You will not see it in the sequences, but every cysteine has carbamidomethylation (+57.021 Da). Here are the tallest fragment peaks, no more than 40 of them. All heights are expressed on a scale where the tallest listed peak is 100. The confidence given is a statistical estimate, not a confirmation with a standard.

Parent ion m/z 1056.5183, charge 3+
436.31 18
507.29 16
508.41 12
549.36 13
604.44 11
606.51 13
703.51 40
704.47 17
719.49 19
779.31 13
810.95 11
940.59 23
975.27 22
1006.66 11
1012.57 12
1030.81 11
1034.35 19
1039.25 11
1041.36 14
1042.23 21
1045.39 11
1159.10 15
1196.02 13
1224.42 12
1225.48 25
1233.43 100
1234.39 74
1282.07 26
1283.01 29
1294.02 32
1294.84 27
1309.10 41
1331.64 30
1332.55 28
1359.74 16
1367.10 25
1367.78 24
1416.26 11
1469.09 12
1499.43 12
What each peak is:
- y4, 436.31
- y5, 507.29
- b5, 604.44
- y6, 606.51
- b6, 703.51
- b6 iso1, 704.47
- y7, 719.49
- b14++, 810.95
- b9-NH3, 1012.57
- b21++, 1225.48
- y22++, 1233.43
- y23++, 1283.01
- b23++, 1331.64
- b12, 1359.74
- b24++, 1367.10
- b26++, 1469.09
First choice: (+43.01)-KITAFVPNDGCLNFIEENDEVLVAGFGR (prob. 0.20) or K(+43.01)ITAFVPNDGCLNFIEENDEVLVAGFGR (prob. 0.15) or something else (prob. 0.65)
Too few site-determining ions to place the modification firmly.

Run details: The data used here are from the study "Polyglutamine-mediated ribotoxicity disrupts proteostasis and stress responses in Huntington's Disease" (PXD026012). Species in the dataset: Homo sapiens and Mus musculus. Polysome or detergent-resistant aggregate proteins precipitated with methanol-chloroform, reduced, alkylated and trypsin digested in urea. Peptides were separated by nanoLC on a C18 EASY-Spray column and analysed by data-dependent MS/MS on a Q Exactive Plus or Orbitrap Elite. Sample conditions: method: CID, ion trap MS/MS peak list (MaxQuant). The proteins underwent trypsin digestion. Fragment masses are of low resolution, good to about 0.5 m/z.